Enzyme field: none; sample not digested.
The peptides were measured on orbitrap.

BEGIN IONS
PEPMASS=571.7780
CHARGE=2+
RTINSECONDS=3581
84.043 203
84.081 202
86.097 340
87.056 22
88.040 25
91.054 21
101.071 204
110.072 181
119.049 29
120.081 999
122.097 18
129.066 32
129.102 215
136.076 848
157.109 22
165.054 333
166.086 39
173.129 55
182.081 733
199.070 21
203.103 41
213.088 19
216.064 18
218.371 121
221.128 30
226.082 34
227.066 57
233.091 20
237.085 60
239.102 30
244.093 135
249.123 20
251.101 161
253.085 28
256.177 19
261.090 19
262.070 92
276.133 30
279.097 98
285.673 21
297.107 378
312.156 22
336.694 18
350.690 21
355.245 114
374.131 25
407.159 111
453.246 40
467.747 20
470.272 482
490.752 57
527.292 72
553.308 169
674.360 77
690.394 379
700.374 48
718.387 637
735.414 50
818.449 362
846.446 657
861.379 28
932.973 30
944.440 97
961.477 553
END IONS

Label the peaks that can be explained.
y1 +Y: 182.081
y2 +D: 297.107
b2 +RV: 256.177
b3 +V: 355.245
b4 +D: 470.272
b6 +TF: 718.387
b7 +Q: 846.446
b8 +D: 961.477
y2-H2O: 279.097
y3-H2O: 407.159
b4-NH3: 453.246
b5-H2O: 553.308
b6-H2O: 700.374
b6-H2O 2+: 350.690
b8-NH3: 944.440
a6: 690.394
a7: 818.449
internal TF-CO: 221.128
internal QD: 244.093
internal TF: 249.123
internal FQ: 276.133
Q-NH3 immonium: 84.043
D immonium: 88.040
Q immonium: 101.071
F immonium: 120.081
Y immonium: 136.076

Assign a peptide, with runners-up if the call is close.
RVVDTFQDY
P(correct): 0.99
Not ruled out: none found